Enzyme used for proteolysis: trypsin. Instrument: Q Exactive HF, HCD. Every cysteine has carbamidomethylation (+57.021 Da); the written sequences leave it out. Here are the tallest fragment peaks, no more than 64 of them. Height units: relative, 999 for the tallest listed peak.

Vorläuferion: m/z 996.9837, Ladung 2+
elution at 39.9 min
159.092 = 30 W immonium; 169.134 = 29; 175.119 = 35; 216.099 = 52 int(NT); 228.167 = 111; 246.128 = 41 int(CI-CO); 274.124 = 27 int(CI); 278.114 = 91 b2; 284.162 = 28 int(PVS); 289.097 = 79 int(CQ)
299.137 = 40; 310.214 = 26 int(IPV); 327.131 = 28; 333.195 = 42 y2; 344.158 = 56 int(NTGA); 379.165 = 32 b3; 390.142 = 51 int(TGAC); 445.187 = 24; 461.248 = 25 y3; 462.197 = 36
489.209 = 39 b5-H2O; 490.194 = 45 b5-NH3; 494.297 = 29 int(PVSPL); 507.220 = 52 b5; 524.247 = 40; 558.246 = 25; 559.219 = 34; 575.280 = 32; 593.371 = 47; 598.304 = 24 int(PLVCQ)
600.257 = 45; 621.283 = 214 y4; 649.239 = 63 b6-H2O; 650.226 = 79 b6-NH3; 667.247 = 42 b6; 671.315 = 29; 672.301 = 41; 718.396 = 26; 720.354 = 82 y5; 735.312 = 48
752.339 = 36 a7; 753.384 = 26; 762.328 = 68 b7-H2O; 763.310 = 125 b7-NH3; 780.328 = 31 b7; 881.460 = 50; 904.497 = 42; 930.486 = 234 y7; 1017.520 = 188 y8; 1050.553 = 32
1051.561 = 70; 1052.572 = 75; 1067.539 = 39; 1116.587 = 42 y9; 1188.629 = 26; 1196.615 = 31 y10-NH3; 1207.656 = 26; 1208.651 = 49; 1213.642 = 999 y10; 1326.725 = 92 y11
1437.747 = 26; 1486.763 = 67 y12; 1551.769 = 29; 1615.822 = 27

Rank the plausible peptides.
YNTGACIPVSPLVCQWK (very strong, 99%)

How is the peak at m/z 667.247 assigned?
The m/z 667.247 peak is b6, meaning the first 6 residues (YNTGAC), charge 1+.

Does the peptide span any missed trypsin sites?
Zero.

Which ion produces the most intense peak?
m/z 1213.642: y10, the last 10 residues (PVSPLVCQWK), charge 1+.